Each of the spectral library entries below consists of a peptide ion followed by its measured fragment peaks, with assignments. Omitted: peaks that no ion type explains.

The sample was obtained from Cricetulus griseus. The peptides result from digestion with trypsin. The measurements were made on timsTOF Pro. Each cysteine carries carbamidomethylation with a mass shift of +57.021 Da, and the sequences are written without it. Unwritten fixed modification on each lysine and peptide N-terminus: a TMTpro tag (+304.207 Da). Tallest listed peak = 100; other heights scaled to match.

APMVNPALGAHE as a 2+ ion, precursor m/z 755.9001
110.0730 65 imm(H)
285.1230 6 y2
339.2000 4 internal PALG
376.2490 12 b1
413.1780 11 y4
526.2580 5 y5
604.3470 9 b3
675.4170 5 a4
694.3510 14 y7
703.4150 13 b4
808.3980 5 y8
817.4530 36 b5
985.5490 11 b7
1135.5620 5 y11
1226.6870 5 b10
1363.7321 8 b11
1510.7920 100 precursor
Certainty: confident, 99%